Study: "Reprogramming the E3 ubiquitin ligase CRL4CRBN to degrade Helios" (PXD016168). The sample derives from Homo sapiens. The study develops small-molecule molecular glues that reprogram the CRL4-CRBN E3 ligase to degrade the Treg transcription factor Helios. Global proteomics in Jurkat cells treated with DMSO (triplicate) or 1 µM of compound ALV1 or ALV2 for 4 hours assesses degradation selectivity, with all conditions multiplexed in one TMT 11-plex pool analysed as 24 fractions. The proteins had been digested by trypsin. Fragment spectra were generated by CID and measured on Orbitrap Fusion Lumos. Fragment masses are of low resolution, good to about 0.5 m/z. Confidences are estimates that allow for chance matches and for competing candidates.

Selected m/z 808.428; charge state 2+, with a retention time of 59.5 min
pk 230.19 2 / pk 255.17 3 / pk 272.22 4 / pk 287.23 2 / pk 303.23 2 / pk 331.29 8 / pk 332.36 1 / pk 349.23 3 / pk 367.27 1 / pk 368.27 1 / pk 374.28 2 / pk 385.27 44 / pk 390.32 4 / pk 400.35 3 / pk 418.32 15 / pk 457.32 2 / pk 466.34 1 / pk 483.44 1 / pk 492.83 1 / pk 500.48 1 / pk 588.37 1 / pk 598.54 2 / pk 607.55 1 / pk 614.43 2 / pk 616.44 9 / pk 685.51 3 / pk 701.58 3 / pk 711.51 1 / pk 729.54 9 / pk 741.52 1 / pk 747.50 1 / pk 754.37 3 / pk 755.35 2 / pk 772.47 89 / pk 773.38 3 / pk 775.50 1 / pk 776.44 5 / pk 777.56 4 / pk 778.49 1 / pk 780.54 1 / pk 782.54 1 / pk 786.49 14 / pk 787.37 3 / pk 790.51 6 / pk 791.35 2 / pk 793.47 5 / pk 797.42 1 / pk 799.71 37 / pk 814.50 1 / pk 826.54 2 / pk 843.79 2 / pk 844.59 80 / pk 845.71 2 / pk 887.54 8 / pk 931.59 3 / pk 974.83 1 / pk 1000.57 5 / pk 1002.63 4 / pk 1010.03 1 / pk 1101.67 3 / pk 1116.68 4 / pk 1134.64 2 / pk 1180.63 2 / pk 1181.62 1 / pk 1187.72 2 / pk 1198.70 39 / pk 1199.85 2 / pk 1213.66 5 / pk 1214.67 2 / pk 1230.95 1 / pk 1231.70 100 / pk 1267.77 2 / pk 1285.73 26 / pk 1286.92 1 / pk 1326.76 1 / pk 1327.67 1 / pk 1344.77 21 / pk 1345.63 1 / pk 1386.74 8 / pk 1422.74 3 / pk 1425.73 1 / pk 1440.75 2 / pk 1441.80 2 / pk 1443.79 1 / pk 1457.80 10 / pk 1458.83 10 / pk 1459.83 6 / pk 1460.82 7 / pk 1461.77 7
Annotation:
1231.70  b10
772.47  y7
844.59  b6
385.27  y3
1198.70  y11
799.71  parent-H2O++
1285.73  y12
1344.77  b11
418.32  b2
729.54  b5
616.44  b4
887.54  y8
331.29  b1
1000.57  y9
1213.66  b10-H2O
1116.68  b9
390.32  a2
272.22  y2
1002.63  b8
931.59  b7
685.51  y6
400.35  b2-H2O
773.38  y7 13C
1101.67  y10
701.58  a5
754.37  y7-H2O
255.17  y2-NH3
1441.80  b12
303.23  a1
826.54  b6-H2O
1199.85  y11 13C
614.43  y5
845.71  b6 13C
1345.63  b11 13C
1286.92  y12 13C
Proposed peptides:
1. [TMT6plex]-TSPTLDSANDLPR (99%)
Bonds covered: 12 of 12; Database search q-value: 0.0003; Neutral mass: 1614.841 Da; Order not shown by the fragments: none